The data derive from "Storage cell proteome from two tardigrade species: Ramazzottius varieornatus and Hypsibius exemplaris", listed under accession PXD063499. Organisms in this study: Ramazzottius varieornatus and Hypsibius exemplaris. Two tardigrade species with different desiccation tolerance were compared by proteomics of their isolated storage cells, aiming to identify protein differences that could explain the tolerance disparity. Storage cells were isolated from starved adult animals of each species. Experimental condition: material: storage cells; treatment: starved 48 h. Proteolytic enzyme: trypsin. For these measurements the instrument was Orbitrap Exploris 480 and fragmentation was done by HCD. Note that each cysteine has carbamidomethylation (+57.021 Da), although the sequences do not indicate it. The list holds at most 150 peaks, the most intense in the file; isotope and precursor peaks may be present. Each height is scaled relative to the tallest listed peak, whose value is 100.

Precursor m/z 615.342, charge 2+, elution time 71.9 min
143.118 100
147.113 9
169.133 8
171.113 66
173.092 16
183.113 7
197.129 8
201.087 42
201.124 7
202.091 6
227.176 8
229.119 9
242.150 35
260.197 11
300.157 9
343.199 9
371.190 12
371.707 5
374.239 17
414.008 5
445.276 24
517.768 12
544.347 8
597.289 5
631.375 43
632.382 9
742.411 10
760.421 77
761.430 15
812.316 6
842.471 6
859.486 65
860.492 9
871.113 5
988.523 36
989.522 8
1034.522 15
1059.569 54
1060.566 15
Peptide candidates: {"GIAEVESVANIK": "99%"}
Modifications: none
Monoisotopic mass: 1228.6663 Da
Matched intensity: 90%
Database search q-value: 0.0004
Taxon: Hypsibius exemplaris
Observed mass: 1228.669 Da
Matched peaks: a2 (143.118) | y7 (760.421) | b2 (171.113) | y8 (859.486) | y10 (1059.569) | y6 (631.375) | AE internal (201.087) | y9 (988.523) | b3 (242.150) | y4 (445.276) | y3 (374.239) | AE-28 internal (173.092) | y7 M+1 (761.430) | y10 M+1 (1060.566) | b4 (371.190) | y2 (260.197) | y7-18 (742.411) | y6 M+1 (632.382) | y8 M+1 (860.492) | y1 (147.113) | a4 (343.199) | AEV internal (300.157) | EV internal (229.119) | y5 (544.347) | y9 M+1 (989.522) | EV-28 internal (201.124) | AE internal M+1 (202.091) | y8-17 (842.471) | y7-18^2 (371.707)